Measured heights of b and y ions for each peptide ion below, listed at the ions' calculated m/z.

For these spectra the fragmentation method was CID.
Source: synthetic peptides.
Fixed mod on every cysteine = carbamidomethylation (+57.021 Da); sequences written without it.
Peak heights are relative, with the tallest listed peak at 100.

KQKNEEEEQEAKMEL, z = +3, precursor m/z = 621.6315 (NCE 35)
193.13 1 b3++
250.15 1 b4++
257.16 2 b2+
261.14 9 y2+
296.16 1 y5++
360.68 1 y6++
379.20 2 b6++
385.26 3 b3+
392.18 6 y3+
424.71 2 y7++
443.72 5 b7++
499.30 10 b4+
508.24 15 b8++
520.28 12 y4+
572.27 30 b9++
591.32 27 y5+
628.34 7 b5+
636.79 15 b10++
672.31 31 b11++
682.80 1 y11++
720.36 25 y6+
736.35 32 b12++
739.82 3 y12++
757.38 7 b6+
801.88 40 b13++
803.87 9 y13++
848.42 13 y7+
866.40 100 b14++
867.90 45 y14++
886.43 7 b7+
977.46 6 y8+
1015.47 9 b8+
1106.50 2 y9+
1143.53 1 b9+
1235.55 1 y10+
1272.57 1 b10+
1343.61 1 b11+
1364.59 1 y11+
1478.63 1 y12+

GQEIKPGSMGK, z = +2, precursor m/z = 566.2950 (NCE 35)
186.09 26 b2+
204.13 4 y2+
240.12 1 y5++
315.13 49 b3+
327.18 1 b6++
335.17 6 y3+
352.69 1 y7++
399.21 1 b8++
409.23 3 y8++
422.21 3 y4+
428.21 22 b4+
464.73 45 b9++
473.75 20 y9++
479.23 6 y5+
493.24 1 b10++
537.78 5 y10++
576.28 100 y6+
653.36 2 b6+
704.38 77 y7+
710.38 1 b7+
797.42 3 b8+
817.46 64 y8+
928.46 22 b9+
946.50 50 y9+
985.48 7 b10+

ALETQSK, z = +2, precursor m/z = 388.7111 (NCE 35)
147.11 1 y1+
185.13 31 b2+
232.13 1 y4++
234.14 3 y2+
296.65 2 y5++
314.17 5 b3+
353.19 6 y6++
362.20 2 y3+
415.22 2 b4+
463.25 16 y4+
543.28 2 b5+
592.29 100 y5+
630.31 2 b6+
705.38 1 y6+

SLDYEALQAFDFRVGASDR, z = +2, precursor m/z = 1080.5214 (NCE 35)
316.15 1 b3+
377.18 1 y3+
448.22 1 y4+
479.21 3 b4+
505.24 4 y5+
511.75 1 y9++
585.29 1 y10++
604.30 4 y6+
608.26 1 b5+
679.29 5 b6+
684.84 3 y12++
741.38 1 y13++
760.41 1 y7+
776.90 22 y14++
792.38 8 b7+
828.41 1 b14++
841.42 2 y15++
892.44 1 b16++
907.47 50 y8+
920.44 4 b8+
922.95 100 y16++
980.46 10 y17++
991.47 11 b9+
1022.50 5 y9+
1037.01 8 y18++
1138.54 4 b10+
1169.57 1 y10+
1240.61 3 y11+
1253.57 10 b11+
1368.67 1 y12+
1400.64 1 b12+
1481.75 1 y13+
1552.79 1 y14+
1556.74 5 b13+
1655.81 4 b14+
1712.83 1 b15+
1783.86 1 b16+
1844.89 1 y16+
1870.90 1 b17+
1985.92 34 b18+

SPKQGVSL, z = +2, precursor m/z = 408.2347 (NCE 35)
132.10 14 y1+
185.09 5 b2+
219.13 72 y2+
221.13 1 b4++
299.17 2 b6++
313.19 4 b3+
316.19 1 y6++
318.20 1 y3+
342.69 20 b7++
364.72 32 y7++
375.22 1 y4+
441.25 3 b4+
498.27 3 b5+
503.28 4 y5+
597.34 100 b6+
631.38 15 y6+
684.37 34 b7+
728.43 1 y7+